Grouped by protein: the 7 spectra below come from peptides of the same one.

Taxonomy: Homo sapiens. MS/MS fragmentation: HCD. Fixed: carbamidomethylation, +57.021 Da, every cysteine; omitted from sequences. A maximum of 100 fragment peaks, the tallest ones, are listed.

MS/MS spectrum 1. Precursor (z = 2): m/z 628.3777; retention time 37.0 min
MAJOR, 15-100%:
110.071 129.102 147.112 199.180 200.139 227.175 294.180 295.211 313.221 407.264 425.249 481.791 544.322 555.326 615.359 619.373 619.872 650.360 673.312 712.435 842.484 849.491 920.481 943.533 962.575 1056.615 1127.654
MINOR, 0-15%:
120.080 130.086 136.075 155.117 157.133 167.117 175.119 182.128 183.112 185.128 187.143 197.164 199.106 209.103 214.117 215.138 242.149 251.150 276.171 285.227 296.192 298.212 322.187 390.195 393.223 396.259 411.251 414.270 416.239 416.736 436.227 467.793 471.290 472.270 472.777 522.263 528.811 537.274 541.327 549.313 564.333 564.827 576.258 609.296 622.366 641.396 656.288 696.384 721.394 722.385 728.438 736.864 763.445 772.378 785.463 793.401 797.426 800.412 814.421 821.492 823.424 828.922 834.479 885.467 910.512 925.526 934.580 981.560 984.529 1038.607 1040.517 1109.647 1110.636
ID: KALTGGIAHLFK
Conf.: very high, 99%
Annotation:
y(1)	147.112
y(2)	294.180
y(3)	407.264
y(4)	544.322
y(5)	615.359
y(6)	728.438
y(7)	785.463
y(8)	842.484
y(9)	943.533
y(9)²⁺	472.270
y(10)	1056.615
y(10)²⁺	528.811
y(11)	1127.654
y(11)²⁺	564.333
b(2)	200.139
b(3)	313.221
b(4)	414.270
b(5)	471.290
b(7)	641.396
b(8)	712.435
b(9)	849.491
b(9)²⁺	425.249
b(10)	962.575
b(10)²⁺	481.791
b(11)	1109.647
b(11)²⁺	555.326
y(1)-H2O	129.102
y(1)-NH3	130.086
y(2)-H2O	276.171
y(9)-H2O	925.526
y(10)-H2O	1038.607
y(11)-NH3	1110.636
b(2)-H2O	182.128
b(2)-NH3	183.112
b(3)-H2O	295.211
b(4)-H2O	396.259
b(9)-NH3²⁺	416.736
a(3)	285.227
a(9)	821.492
a(10)	934.580
precursor-H2O²⁺	619.373
internal AL-CO	157.133
internal AL	185.128
internal LT-CO	187.143
internal AH	209.103
internal LT	215.138
internal GIA	242.149
internal HL	251.150
internal IAH	322.187
H immonium	110.071
F immonium	120.080
precursor-H2O²⁺ isotope	619.872
Apparently also in the isolation window: ILAIGASEDKLVPADNEK, 3+, precursor 628.34. Ions: b(2) 227.175, b(3) 298.212, y(3) 390.195, y(5) 576.258, y(6) 673.312, y(7) 772.378, y(8) 885.467

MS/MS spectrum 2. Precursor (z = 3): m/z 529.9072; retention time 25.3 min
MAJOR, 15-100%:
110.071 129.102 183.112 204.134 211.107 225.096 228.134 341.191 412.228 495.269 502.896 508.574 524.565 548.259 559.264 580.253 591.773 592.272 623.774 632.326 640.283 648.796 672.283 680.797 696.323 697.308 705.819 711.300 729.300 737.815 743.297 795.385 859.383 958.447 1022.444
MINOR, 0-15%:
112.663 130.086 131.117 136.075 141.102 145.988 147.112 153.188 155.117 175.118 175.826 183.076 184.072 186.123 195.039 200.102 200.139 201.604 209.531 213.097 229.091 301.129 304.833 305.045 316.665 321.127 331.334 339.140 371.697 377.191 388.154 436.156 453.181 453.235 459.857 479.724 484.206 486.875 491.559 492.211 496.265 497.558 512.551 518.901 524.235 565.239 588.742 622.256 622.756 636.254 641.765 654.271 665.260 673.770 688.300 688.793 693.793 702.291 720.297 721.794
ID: LNNSHYYHM[+15.9949]AHGK
Conf.: very high, 99%
Annotation:
y(1)	147.112
y(2)	204.134
y(3)	341.191
y(4)	412.228
y(5)	559.264
y(6)	696.323
y(7)	859.383
y(8)	1022.444
y(9)²⁺	580.253
y(10)²⁺	623.774
y(11)²⁺	680.797
y(12)²⁺	737.815
y(12)³⁺	492.211
b(2)	228.134
b(9)²⁺	588.742
y(1)-H2O	129.102
y(1)-NH3	130.086
y(2)-H2O	186.123
y(5)-CH4SO	495.269
y(6)-CH4SO	632.326
y(7)-CH4SO	795.385
y(8)-CH4SO	958.447
y(10)-CH4SO²⁺	591.773
y(11)-CH4SO²⁺	648.796
y(11)-NH3²⁺	672.283
y(12)-CH4SO²⁺	705.819
y(12)-NH3²⁺	729.300
b(2)-NH3	211.107
b(5)-H2O	548.259
a(2)	200.139
precursor-CH4SO³⁺	508.574
precursor-NH3³⁺	524.235
internal SH	225.096
internal NN	229.091
internal HY	301.129
internal NSH-H2O	321.127
internal NSH	339.140
internal NNSH	453.181
H immonium	110.071
Y immonium	136.075
y(10)-CH4SO²⁺ isotope	592.272

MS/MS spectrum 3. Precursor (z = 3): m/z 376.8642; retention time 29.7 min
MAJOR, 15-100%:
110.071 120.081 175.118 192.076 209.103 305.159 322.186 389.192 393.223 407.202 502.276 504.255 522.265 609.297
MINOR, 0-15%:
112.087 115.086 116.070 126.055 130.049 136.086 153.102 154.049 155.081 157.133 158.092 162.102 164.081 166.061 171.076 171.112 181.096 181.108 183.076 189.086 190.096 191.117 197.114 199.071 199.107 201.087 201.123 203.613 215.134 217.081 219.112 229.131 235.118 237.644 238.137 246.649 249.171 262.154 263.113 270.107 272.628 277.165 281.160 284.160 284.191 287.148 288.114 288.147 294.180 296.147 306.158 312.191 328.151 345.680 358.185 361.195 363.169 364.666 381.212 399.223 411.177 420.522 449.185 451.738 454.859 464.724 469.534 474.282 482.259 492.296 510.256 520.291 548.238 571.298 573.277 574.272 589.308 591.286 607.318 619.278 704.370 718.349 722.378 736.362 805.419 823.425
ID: AHPTLSEAFR
Conf.: very high, 99%
Annotation:
y(1)	175.118
y(2)	322.186
y(3)	393.223
y(3)²⁺	197.114
y(4)	522.265
y(5)	609.297
y(6)	722.378
y(7)	823.425
b(2)	209.103
b(3)	306.158
b(4)	407.202
b(5)	520.291
b(6)	607.318
b(7)	736.362
y(1)-NH3	158.092
y(2)-NH3	305.159
y(4)-H2O	504.255
y(5)-H2O	591.286
y(5)-H2O²⁺	296.147
y(6)-H2O	704.370
y(7)-H2O	805.419
y(8)-H2O²⁺	451.738
b(3)-H2O	288.147
b(4)-H2O	389.192
b(5)-H2O	502.276
b(6)-H2O	589.308
b(7)-H2O	718.349
a(2)	181.108
internal PT-CO	171.112
internal PT-H2O	181.096
internal EA-H2O	183.076
internal SE-CO	189.086
internal AF-CO	191.117
internal SE-H2O	199.071
internal PT	199.107
internal EA	201.087
internal LS	201.123
internal SE	217.081
internal AF	219.112
internal HP	235.118
internal PTL-H2O	294.180
internal PTL	312.191
internal PTLS	399.223
H immonium	110.071
R-NH3 immonium	112.087
F immonium	120.081

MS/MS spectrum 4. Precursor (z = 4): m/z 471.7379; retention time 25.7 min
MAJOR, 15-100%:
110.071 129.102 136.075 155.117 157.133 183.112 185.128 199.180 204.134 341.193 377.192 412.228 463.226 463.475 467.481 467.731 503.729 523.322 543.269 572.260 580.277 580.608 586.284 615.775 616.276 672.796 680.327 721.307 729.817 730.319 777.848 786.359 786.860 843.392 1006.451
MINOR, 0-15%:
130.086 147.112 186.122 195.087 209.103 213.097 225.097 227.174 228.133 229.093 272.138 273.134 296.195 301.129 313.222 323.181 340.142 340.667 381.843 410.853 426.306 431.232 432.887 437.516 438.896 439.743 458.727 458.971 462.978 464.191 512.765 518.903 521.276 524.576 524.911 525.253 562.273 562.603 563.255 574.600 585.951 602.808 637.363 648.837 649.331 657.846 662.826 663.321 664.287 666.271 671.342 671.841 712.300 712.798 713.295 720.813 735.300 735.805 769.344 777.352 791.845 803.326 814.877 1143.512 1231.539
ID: KALLNNSHYYHMAHGK
Conf.: very high, 99%
Annotation:
y(1)	147.112
y(2)	204.134
y(3)	341.193
y(4)	412.228
y(5)	543.269
y(5)²⁺	272.138
y(6)	680.327
y(6)²⁺	340.667
y(7)	843.392
y(8)	1006.451
y(8)²⁺	503.729
y(9)	1143.512
y(9)²⁺	572.260
y(9)³⁺	381.843
y(10)²⁺	615.775
y(10)³⁺	410.853
y(11)²⁺	672.796
y(12)²⁺	729.817
y(13)²⁺	786.359
y(13)³⁺	524.576
y(14)³⁺	562.273
y(15)³⁺	585.951
b(3)	313.222
b(4)	426.306
b(8)²⁺	439.743
b(9)²⁺	521.276
b(10)²⁺	602.808
b(11)²⁺	671.342
y(1)-H2O	129.102
y(1)-NH3	130.086
y(2)-H2O	186.122
y(3)-H2O	323.181
y(11)-NH3²⁺	664.287
y(12)-H2O²⁺	720.813
y(12)-NH3²⁺	721.307
y(13)-H2O²⁺	777.352
y(13)-NH3²⁺	777.848
b(2)-NH3	183.112
b(3)-NH3	296.195
b(5)-NH3	523.322
b(6)-NH3	637.363
b(8)-NH3²⁺	431.232
b(9)-NH3²⁺	512.765
b(11)-NH3²⁺	662.826
precursor-NH3⁴⁺	467.481
internal AL-CO	157.133
internal AL	185.128
internal HG	195.087
internal LL-CO	199.180
internal AH	209.103
internal SH	225.097
internal LL	227.174
internal LN	228.133
internal NN	229.093
internal HY-CO	273.134
internal HY	301.129
internal HMA	340.142
internal HYY	464.191
H immonium	110.071
Y immonium	136.075
precursor-NH3⁴⁺ isotope	467.731
y(13)³⁺ isotope	524.911
y(14)³⁺ isotope	562.603
y(10)²⁺ isotope	616.276
b(11)²⁺ isotope	671.841
y(12)²⁺ isotope	730.319
y(13)²⁺ isotope	786.860

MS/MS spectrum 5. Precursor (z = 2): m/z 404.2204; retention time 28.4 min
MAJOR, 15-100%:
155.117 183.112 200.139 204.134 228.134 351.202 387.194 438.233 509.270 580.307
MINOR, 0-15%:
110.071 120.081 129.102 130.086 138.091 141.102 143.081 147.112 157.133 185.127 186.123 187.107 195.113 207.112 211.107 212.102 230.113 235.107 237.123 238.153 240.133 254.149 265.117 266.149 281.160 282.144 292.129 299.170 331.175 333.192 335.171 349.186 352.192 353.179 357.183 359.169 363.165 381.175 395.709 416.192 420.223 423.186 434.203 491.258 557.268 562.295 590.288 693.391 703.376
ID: NLAASFGK
Conf.: very high, 99%
Annotation:
y(1)	147.112
y(2)	204.134
y(3)	351.202
y(4)	438.233
y(5)	509.270
y(6)	580.307
y(7)	693.391
b(2)	228.134
b(3)	299.170
y(1)-H2O	129.102
y(1)-NH3	130.086
y(2)-H2O	186.123
y(2)-NH3	187.107
y(3)-H2O	333.192
y(4)-H2O	420.223
y(5)-H2O	491.258
y(6)-H2O	562.295
b(2)-NH3	211.107
b(3)-H2O	281.160
b(3)-NH3	282.144
b(4)-NH3	353.179
a(2)	200.139
precursor-NH3²⁺	395.709
internal AA	143.081
internal LA-CO	157.133
internal LA	185.127
internal SF-CO	207.112
internal AAS-H2O	212.102
internal AAS	230.113
internal SF	235.107
internal SFG	292.129
internal ASFG	363.165
F immonium	120.081

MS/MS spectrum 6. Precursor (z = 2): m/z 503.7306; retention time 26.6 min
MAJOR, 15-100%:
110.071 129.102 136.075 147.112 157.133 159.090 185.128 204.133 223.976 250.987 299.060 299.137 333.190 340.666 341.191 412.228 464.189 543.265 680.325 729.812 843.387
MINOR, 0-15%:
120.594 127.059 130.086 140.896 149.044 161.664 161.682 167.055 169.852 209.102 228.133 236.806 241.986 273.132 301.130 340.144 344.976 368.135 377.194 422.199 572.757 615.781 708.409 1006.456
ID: YYHMAHGK
Conf.: very high, 99%
Annotation:
y(1)	147.112
y(2)	204.133
y(3)	341.191
y(4)	412.228
y(5)	543.265
y(6)	680.325
y(6)²⁺	340.666
y(7)	843.387
y(7)²⁺	422.199
b(3)	464.189
y(1)-H2O	129.102
y(1)-NH3	130.086
a(2)	299.137
internal AH	209.102
internal YH-CO	273.132
internal YH	301.130
internal HMA	340.144
H immonium	110.071
Y immonium	136.075

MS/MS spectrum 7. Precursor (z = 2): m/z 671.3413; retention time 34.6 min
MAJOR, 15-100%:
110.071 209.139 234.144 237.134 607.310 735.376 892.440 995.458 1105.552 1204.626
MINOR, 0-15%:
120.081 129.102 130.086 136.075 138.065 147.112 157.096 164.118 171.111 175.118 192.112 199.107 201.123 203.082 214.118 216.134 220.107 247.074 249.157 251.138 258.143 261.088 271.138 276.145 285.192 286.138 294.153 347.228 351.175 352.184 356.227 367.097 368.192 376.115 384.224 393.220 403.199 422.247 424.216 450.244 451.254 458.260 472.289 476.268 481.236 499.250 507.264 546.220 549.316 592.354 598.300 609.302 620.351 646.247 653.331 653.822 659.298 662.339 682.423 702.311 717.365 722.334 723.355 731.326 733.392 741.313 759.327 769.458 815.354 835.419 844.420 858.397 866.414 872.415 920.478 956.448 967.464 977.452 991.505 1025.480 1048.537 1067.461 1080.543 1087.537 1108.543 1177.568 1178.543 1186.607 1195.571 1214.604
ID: HVGGVGIDMEISK
Conf.: very high, 99%
Annotation:
y(1)	147.112
y(2)	234.144
y(3)	347.228
y(4)	476.268
y(5)	607.310
y(6)	722.334
y(7)	835.419
y(8)	892.440
y(9)	991.505
y(10)	1048.537
y(11)	1105.552
y(12)	1204.626
b(2)	237.134
b(3)	294.153
b(4)	351.175
b(5)	450.244
b(6)	507.264
b(7)	620.351
b(8)	735.376
b(8)²⁺	368.192
b(9)	866.414
b(10)	995.458
b(11)	1108.543
b(12)	1195.571
y(1)-H2O	129.102
y(1)-NH3	130.086
y(2)-H2O	216.134
y(4)-H2O	458.260
y(11)-H2O	1087.537
y(12)-H2O	1186.607
b(3)-H2O	276.145
b(8)-H2O	717.365
b(10)-H2O	977.452
b(12)-H2O	1177.568
a(2)	209.139
a(5)	422.247
a(7)	592.354
a(10)	967.464
a(11)	1080.543
precursor-H2O²⁺	662.339
internal VG	157.096
internal GI	171.111
internal IS	201.123
internal VGG	214.118
internal DM	247.074
internal ME	261.088
internal GGVG	271.138
internal GID	286.138
internal DME	376.115
H immonium	110.071

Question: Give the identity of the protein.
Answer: Dihydrolipoyl dehydrogenase, mitochondrial (DLD, P09622).

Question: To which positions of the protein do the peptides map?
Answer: KALLNNSHYYHMAHGK (89-104), LNNSHYYHMAHGK (92-104), YYHMAHGK (97-104), KALTGGIAHLFK (132-143), HVGGVGIDMEISK (247-259), AHPTLSEAFR (486-495), NLAASFGK (498-505).

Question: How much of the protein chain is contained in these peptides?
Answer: Of 509 residues, they cover 59 (12%).